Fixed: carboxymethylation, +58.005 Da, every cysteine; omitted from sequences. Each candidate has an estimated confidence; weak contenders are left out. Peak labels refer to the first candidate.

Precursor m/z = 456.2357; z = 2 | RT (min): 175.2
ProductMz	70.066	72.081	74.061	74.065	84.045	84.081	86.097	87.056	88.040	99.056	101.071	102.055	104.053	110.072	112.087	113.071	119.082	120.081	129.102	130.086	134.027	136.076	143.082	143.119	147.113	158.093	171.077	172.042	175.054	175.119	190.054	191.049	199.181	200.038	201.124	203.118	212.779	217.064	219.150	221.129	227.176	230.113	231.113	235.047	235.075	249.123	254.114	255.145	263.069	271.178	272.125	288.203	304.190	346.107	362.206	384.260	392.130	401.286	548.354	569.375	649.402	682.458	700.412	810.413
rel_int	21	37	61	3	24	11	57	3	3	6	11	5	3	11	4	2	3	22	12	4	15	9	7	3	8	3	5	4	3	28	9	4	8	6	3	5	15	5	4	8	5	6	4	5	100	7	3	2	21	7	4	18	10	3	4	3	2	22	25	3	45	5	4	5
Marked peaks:
a1: 74.061
L/I immonium: 86.097
R-NH3 immonium: 112.087
F immonium: 120.081
y1-NH3: 158.093
y1: 175.119
int. IL-CO: 199.181
int. TF-CO: 221.129
int. IL: 227.176
int. TF-H2O: 231.113
a2: 235.075
int. TF: 249.123
b2: 263.069
y2-NH3: 271.178
y2: 288.203
b3-H2O: 346.107
int. TFI: 362.206
y3-NH3: 384.260
y3: 401.286
y4: 548.354
y5: 649.402
y6: 810.413
Peptide call: TCTFILR
Assignment confidence: 0.99
Chemical formula: C40H66N10O12S
Monoisotopic mass: 910.4582 Da
Error: -1.5 ppm
Share of listed intensity explained: 60%
Cleavages seen: 6 of 6
Protein match: T-complex protein 1 subunit eta (CCT7, F7HHD2)
Residues the ladder does not order: none

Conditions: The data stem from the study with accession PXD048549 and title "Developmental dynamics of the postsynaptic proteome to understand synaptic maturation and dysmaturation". The study's record names Callithrix jacchus and Mus musculus. Sample details: health: normal; time: adult; extract: postsynaptic density fraction. Digestion was done with trypsin. Data were collected with HCD fragmentation on Q Exactive HF-X.